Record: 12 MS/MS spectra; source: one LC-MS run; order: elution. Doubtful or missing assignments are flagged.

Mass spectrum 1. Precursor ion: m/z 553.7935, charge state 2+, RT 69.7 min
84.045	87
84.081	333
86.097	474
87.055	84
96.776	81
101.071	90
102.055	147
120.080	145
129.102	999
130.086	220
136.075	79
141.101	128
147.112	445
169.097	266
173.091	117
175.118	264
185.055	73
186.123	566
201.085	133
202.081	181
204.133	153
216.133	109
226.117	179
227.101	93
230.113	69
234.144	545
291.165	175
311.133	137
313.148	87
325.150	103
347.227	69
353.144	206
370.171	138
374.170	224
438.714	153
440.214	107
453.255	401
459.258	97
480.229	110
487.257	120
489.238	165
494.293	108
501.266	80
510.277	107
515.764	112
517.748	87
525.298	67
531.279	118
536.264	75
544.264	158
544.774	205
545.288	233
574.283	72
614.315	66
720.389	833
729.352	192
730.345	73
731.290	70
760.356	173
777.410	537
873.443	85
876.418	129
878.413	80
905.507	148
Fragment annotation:
84.045 Imm-E-H2O
84.081 Imm-K-NH3
86.097 Imm-L/I
87.055 Imm-N
102.055 Imm-E
120.080 Imm-F
129.102 y1-H2O
130.086 y1-NH3
147.112 y1
185.055 b2-NH3
202.081 b2
216.133 y2-H2O
234.144 y2
347.227 y3
370.171 b3-NH3
374.170 internal-PEF
453.255 y7++
494.293 y4
510.277 y8++
574.283 internal-PEFIS
720.389 y6
760.356 b6
873.443 b7
905.507 y7
Proposed peptide: SNK[+57.0215]PEFISK (confidence 0.60); or SNKPE[+57.0215]FISK (confidence 0.10)
The site of the modification is ambiguous.

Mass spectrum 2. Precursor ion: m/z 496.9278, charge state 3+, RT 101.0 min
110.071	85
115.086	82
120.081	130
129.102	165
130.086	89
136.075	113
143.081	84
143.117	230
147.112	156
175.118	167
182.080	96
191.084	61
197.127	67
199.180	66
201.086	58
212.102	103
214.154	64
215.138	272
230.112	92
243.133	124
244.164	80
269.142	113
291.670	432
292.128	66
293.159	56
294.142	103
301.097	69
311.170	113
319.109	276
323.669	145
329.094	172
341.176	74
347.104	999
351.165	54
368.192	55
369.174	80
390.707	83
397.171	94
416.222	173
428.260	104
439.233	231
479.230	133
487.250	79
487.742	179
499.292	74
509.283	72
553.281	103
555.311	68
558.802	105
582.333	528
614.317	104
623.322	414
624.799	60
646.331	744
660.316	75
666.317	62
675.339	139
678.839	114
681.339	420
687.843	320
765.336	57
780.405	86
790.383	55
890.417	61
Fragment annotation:
129.102 y1-H2O
130.086 y1-NH3
147.112 y1
215.138 a2
243.133 b2
558.802 y10++
614.317 y11-H2O++
623.322 y11++
678.839 y12-H2O++
687.843 y12++
Proposed peptide: LEENAIDRGETLK picked at isotope +1 (confidence 0.80)

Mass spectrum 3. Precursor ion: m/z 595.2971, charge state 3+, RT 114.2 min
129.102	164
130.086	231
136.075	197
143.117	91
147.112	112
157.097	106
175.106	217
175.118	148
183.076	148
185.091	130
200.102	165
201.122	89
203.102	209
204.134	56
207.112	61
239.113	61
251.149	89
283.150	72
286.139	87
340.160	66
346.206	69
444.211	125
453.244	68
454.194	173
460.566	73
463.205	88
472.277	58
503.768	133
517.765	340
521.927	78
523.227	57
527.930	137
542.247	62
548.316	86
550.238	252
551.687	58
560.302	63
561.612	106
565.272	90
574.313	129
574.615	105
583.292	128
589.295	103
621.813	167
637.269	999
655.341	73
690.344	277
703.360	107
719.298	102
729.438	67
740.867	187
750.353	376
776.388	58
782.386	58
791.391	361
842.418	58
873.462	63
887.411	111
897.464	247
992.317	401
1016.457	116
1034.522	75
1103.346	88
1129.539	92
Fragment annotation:
175.106 a2
175.118 y1
185.091 b2-H2O
201.122 internal-LS
203.102 b2
239.113 internal-TH
251.149 internal-HL
286.139 b3-H2O
340.160 internal-TTH
444.211 y8++
453.244 internal-TTHL
463.205 y4
517.765 b9++
527.930 y14+++
550.238 y5
561.612 y15+++
565.272 y10++
589.295 p-H2O+++
621.813 y11++
637.269 y6
655.341 b6
690.344 y12++
740.867 y13++
750.353 y7
782.386 y14-H2O++
791.391 y14++
887.411 y8
897.464 b8
1016.457 y9
1034.522 b9
1129.539 y10
Proposed peptide: TTTTHLIEHLSSAC[+57.0215]GR (confidence 0.99)

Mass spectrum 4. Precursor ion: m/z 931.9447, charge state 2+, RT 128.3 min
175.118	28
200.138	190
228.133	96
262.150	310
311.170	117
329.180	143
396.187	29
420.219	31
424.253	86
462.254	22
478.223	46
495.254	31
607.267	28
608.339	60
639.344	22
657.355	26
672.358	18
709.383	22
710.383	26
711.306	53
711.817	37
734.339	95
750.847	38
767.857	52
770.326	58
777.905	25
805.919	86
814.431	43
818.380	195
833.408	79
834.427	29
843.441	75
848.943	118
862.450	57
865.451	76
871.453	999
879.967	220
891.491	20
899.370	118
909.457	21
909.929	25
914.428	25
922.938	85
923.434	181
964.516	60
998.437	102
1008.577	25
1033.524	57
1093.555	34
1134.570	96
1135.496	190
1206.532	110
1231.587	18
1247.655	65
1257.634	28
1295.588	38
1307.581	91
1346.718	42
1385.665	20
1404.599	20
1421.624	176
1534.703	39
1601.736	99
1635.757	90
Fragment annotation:
175.118 y1
200.138 a2
228.133 b2
262.150 y2
311.170 b3-H2O
329.180 b3
424.253 b4-H2O
478.223 y4
607.267 y5
639.344 b6-H2O
657.355 b6
710.383 b7-H2O
767.857 y13++
770.326 y6
818.380 y14++
865.451 b8
899.370 y7
922.938 p-H2O++
923.434 p-NH3++
964.516 b9
998.437 y8
1093.555 b10
1135.496 y9
1206.532 y10
1307.581 y11
1385.665 b12
1404.599 y12-NH3
1421.624 y12
1534.703 y13
1601.736 b14
1635.757 y14
Proposed peptide: [+57.0215]-GITINTAHVEYETDSR (confidence 0.60)

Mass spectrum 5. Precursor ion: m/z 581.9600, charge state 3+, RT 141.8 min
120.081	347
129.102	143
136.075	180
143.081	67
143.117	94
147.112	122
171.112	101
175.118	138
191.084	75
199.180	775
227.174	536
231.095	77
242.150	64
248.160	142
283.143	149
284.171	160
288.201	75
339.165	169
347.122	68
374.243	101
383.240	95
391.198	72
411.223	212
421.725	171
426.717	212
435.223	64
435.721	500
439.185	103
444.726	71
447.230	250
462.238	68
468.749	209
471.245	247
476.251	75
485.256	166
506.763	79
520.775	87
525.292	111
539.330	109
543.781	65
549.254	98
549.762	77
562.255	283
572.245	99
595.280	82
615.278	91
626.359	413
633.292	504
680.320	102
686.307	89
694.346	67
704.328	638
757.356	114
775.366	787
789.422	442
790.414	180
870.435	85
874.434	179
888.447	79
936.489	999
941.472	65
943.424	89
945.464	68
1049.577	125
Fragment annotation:
175.118 y1
242.150 internal-AVA
391.198 b7-H2O++
426.717 b8-H2O++
435.721 b8++
447.230 y4
476.251 b9-H2O++
485.256 b9++
520.775 b10++
562.255 y5
615.278 y6-H2O
633.292 y6
704.328 y7
757.356 y8-H2O
775.366 y8
870.435 b8
874.434 y9
945.464 y10
Proposed peptide: M[+15.9949]KTPLTE[-18.0106]AVAAADSQGR (confidence 0.30); or M[+15.9949]KT[-18.0106]PLTEAVAAADSQGR (confidence 0.30); or M[+15.9949]KTPLT[-18.0106]EAVAAADSQGR (confidence 0.25)
The site of the modification is ambiguous.

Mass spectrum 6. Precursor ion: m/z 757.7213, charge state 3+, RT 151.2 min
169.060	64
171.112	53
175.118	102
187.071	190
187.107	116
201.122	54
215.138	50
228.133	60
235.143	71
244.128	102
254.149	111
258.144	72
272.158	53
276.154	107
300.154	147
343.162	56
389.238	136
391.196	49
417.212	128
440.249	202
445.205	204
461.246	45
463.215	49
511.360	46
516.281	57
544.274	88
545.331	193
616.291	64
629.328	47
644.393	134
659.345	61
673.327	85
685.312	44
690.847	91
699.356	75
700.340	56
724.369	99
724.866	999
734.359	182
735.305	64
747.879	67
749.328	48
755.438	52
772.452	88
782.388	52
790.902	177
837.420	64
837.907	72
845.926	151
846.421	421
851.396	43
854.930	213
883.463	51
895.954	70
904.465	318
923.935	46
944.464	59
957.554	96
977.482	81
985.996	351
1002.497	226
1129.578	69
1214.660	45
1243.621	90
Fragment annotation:
169.060 b2-H2O
171.112 internal-GI
187.071 b2
201.122 internal-LS
228.133 internal-VQ
258.144 y2-H2O
272.158 a3
276.154 y2
300.154 b3
389.238 y3
391.196 internal-YVQ
445.205 b4-H2O
463.215 b4
544.274 b5-H2O
545.331 y5
644.393 y6
690.847 y13++
734.359 y14++
772.452 y7
782.388 y15-NH3++
790.902 y15++
845.926 y16-H2O++
846.421 y16-NH3++
854.930 y16++
895.954 y17-NH3++
904.465 y17++
977.482 y18-NH3++
985.996 y18++
1129.578 y11
1243.621 y12
Proposed peptide: EGIYVQLSHNGDGQQVGVIEK picked at isotope +1 (confidence 0.99)

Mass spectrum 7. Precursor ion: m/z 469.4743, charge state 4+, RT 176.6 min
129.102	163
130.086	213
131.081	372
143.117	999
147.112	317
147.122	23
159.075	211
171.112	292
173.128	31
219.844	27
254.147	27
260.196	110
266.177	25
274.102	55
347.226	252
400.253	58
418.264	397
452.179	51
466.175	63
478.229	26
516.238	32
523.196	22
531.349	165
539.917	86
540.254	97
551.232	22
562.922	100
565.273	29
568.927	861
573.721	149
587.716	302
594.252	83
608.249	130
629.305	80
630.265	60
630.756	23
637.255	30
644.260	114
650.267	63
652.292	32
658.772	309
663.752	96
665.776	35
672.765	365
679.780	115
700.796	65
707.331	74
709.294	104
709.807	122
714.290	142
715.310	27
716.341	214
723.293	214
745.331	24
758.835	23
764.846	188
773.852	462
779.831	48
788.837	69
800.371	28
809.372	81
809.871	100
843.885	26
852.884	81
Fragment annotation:
129.102 y1-H2O
130.086 y1-NH3
131.081 internal-SA-CO
143.117 a2
147.112 y1
159.075 internal-SA
171.112 b2
260.196 y2
266.177 y5++
274.102 internal-SAD
347.226 y3
400.253 y4-H2O
418.264 y4
531.349 y5
565.273 y11++
629.305 y13++
707.331 y15-H2O++
716.341 y15++
764.846 y16-H2O++
773.852 y16++
800.371 y17-H2O++
809.372 y17++
809.871 y17++ isotope
843.885 y18-H2O++
852.884 y18++
Proposed peptide: AVSADSSGAFIGGGELASLK with a calcium ion in place of two protons (+37.947 Da); the site is not settled (confidence 0.90)

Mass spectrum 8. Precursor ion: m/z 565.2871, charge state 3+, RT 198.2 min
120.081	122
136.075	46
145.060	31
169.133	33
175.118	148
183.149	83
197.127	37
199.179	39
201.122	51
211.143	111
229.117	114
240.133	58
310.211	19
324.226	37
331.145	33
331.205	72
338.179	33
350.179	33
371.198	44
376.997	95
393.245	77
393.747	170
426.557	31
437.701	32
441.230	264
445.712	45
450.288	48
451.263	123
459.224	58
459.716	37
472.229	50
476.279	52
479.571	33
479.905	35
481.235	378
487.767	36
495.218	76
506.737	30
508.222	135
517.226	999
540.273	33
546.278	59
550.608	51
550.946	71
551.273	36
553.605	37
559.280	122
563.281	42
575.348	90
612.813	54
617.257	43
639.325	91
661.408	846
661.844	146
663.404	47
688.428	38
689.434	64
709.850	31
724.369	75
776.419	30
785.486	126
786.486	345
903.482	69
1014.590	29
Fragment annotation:
136.075 Imm-Y
145.060 b2
175.118 y1
240.133 b3-H2O
310.211 internal-PVI
324.226 internal-PLI
331.205 y5++
338.179 y2
451.263 y3
479.571 y12+++
479.905 y12+++ isotope
506.737 y8++
546.278 y14+++
551.273 b6-H2O
559.280 p-H2O+++
563.281 y9++
612.813 y10++
709.850 y12-H2O++
Proposed peptide: GSLDPVIPTDPLIYR plus a calcium ion in place of two protons (+37.947 Da), site not determined (confidence 0.75)

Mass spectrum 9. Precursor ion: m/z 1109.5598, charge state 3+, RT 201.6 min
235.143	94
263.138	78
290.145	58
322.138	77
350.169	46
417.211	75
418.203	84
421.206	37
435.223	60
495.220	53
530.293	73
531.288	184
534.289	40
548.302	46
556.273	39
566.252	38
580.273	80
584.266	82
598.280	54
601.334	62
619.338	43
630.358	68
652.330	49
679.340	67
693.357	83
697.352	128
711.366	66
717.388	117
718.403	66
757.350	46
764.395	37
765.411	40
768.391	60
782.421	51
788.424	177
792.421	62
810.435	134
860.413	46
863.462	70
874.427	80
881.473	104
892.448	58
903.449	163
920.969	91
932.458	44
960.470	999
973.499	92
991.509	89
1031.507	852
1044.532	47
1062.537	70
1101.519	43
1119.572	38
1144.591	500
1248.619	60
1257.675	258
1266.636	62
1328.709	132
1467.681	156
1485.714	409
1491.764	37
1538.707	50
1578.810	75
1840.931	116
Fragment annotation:
235.143 internal-YV-CO
263.138 internal-YV
290.145 y2
322.138 internal-SYA
350.169 internal-YVS
418.203 y3
421.206 internal-VSYA
435.223 internal-SYAL
531.288 y4
630.358 y5
717.388 y6
788.424 y7
903.449 y8
920.969 y17++
960.470 y9
1031.507 y10
1144.591 y11
1257.675 y12
1328.709 y13
1491.764 y14
1578.810 y15
1840.931 y17
Proposed peptide: MAAC[+57.0215]LRDGEIVLRYVSYALLAGDASVLQDR picked at isotope +1 (confidence 0.90)

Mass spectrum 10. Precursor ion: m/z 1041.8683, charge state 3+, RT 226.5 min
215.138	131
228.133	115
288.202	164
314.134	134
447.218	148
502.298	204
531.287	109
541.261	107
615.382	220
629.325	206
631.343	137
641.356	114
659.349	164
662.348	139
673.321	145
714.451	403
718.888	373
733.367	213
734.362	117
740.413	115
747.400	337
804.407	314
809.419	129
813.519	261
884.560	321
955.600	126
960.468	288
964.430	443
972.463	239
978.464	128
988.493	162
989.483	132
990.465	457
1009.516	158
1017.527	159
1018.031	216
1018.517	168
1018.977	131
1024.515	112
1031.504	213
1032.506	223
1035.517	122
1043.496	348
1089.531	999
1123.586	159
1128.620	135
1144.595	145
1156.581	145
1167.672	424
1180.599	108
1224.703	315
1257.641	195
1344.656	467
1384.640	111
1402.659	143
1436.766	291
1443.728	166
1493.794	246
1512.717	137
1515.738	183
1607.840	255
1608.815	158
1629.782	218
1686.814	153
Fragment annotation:
215.138 internal-TI
228.133 internal-IN
288.202 y2
314.134 internal-PDT
502.298 y4
541.261 internal-PDTIN
615.382 y5
714.451 y6
718.888 y14++
733.367 b6
747.400 y15++
804.407 b7
813.519 y7
884.560 y8
955.600 y9
972.463 b9-H2O
978.464 b19++
990.465 b9
1017.527 y20++
1018.031 y20++ isotope
1035.517 p-H2O+++
1089.531 b10
1167.672 y11
1224.703 y12
1384.640 b13-H2O
1402.659 b13
1436.766 y14
1493.794 y15
1515.738 b14
1607.840 y16
1629.782 b15
1686.814 b16
Proposed peptide: VSYFHVAGEVPDTINGPDGPDAAVVIDVLR picked at isotope +1 (confidence 0.99)

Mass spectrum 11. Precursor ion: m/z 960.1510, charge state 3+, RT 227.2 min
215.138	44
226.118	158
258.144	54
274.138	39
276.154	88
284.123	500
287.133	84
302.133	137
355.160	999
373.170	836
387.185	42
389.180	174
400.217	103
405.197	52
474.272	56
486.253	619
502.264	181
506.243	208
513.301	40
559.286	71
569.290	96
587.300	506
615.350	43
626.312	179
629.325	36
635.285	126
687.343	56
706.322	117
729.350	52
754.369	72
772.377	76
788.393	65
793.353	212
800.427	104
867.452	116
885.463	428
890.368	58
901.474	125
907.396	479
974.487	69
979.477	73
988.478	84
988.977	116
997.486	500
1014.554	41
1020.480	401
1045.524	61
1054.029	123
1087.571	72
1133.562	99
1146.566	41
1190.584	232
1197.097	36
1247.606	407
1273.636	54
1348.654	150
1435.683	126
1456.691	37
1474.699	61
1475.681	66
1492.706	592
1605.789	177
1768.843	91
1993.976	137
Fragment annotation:
258.144 y2-H2O
276.154 y2
284.123 internal-AET-H2O
302.133 internal-AET
387.185 y3-H2O
405.197 y3
506.243 y4
635.285 y5
706.322 y6
793.353 y7
890.368 y8-NH3
907.396 y8
1020.480 y9
1133.562 y10
1190.584 y11
1247.606 y12
1348.654 y13
1435.683 y14
1474.699 y15-H2O
1475.681 y15-NH3
1492.706 y15
1605.789 y16
Proposed peptide: MTEVLKGSLPQ[+0.9840]SIGSTGGLLNSAETEEK picked at isotope +1 (confidence 0.60); or MTEVLKGSLPQSIGSTGGLLNSAETEEK picked at isotope +2 (confidence 0.30)
The 1 Da shift has two readings: isotope or deamidation.

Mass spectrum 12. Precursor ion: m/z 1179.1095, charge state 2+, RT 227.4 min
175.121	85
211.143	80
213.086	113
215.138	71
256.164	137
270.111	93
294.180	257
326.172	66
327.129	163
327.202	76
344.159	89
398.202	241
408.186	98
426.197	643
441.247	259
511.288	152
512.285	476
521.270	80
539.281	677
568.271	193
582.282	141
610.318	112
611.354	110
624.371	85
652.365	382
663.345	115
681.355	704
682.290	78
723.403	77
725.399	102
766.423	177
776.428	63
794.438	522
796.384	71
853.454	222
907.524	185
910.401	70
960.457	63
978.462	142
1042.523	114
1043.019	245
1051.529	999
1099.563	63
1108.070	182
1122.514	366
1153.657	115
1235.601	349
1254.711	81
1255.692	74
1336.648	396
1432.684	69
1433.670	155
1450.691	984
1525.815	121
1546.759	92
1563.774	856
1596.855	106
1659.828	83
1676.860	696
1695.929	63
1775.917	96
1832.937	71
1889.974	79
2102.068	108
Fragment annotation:
211.143 internal-LP
213.086 internal-PD
215.138 internal-TL
256.164 b3
294.180 y2
326.172 internal-LPD
327.129 internal-PDGG
327.202 internal-GGVI
426.197 internal-NTLN[-17.0265]
441.247 y3
512.285 y4
539.281 internal-PDGGVI
582.282 b7
611.354 y5
663.345 b8-H2O
681.355 b8
725.399 y6
776.428 b9-H2O
794.438 b9
853.454 y7
907.524 b10
1042.523 y20-H2O++
1043.019 y20-NH3++
1051.529 y20++
1099.563 y21-NH3++
1108.070 y21++
1122.514 y10
1235.601 y11
1336.648 y12
1432.684 y13-H2O
1433.670 y13-NH3
1450.691 y13
1546.759 y14-NH3
1563.774 y14
1659.828 y15-NH3
1676.860 y15
1775.917 y16
1832.937 y17
1889.974 y18
Proposed peptide: AALPDGGVIINTLN[-17.0265]GDQNVAFFK (confidence 0.70)

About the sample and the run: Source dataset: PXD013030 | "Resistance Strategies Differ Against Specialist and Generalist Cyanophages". Proteins extracted in 2% SDC with sonication, reduced, alkylated and digested twice with trypsin, desalted on C18 tips; label-free reverse-phase nanoLC (180 min gradient) on a Q Exactive Plus, positive mode, top-10 HCD. Sample conditions: organism: Synechococcus; treatment: cyanophage infection. The digest was prepared with trypsin. Dissociation method: HCD.